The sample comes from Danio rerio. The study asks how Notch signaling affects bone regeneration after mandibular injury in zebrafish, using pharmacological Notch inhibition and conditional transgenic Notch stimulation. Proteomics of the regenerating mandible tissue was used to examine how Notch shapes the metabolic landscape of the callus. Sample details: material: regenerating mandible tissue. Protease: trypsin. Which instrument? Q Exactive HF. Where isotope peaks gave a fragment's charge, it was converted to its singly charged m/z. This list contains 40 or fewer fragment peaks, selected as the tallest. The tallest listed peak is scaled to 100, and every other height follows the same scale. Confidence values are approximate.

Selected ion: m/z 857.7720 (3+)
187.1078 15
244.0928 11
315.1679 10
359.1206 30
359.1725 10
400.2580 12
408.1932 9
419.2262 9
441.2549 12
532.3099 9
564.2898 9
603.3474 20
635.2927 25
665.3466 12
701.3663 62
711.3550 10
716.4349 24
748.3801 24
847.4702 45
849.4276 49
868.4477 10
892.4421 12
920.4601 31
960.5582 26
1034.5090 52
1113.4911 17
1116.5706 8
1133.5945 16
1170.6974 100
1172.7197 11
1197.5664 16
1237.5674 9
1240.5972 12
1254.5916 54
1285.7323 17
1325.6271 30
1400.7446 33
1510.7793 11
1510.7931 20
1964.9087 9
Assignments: 359.1725: b3-H2O, 635.2927: y5, 711.3550: y13-NH3++, 748.3801: y6, 849.4276: y7, 920.4601: y8, 1034.5090: y9, 1116.5706: b10-NH3, 1133.5945: b10, 1197.5664: y10, 1237.5674: y11-NH3, 1254.5916: y11, 1325.6271: y12
ID: FTQPLINTFAIAGYNATLNC(+57.02)SVR
Estimated confidence: 0.90
Modifications: carbamidomethylation on C20 | Calculated mass: 2570.2951 Da | Precursor error: -0.4 ppm | Share of listed intensity explained: 37% | Backbone bonds with an ion: 9 of 22 | Species: Danio rerio | Measured neutral mass: 2570.294 Da | Order taken from the database: F1-A10, N19-R23